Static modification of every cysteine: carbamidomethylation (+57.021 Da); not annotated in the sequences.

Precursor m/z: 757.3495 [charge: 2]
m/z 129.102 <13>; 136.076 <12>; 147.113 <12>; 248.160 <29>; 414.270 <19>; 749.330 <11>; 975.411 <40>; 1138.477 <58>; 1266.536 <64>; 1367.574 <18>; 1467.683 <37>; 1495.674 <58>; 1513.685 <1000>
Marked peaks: {"129.102": "y1-H2O+", "136.076": "immonium Y", "147.113": "y1+", "248.160": "y2+", "975.411": "b8+", "1138.477": "b9+", "1266.536": "b10+", "1367.574": "b11+", "1513.685": "precursor+"}
Candidates:
1) SRTEAES[+27.9949]WYQTK: 0.15
2) S[+27.9949]RTEAESWYQTK: 0.15
3) SRT[+27.9949]EAESWYQTK: 0.10

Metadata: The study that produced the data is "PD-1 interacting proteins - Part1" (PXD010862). The sample under study is from Mus musculus. Experimental condition: material: CD4+ effector T cells; extract: Strep-Tactin affinity purification of PD-1 complexes. Peptides were generated by digestion with trypsin. These spectra were measured on Orbitrap Fusion Lumos. Peaks come from MaxQuant's processed lists, in which most multiply charged fragments are given as 1+.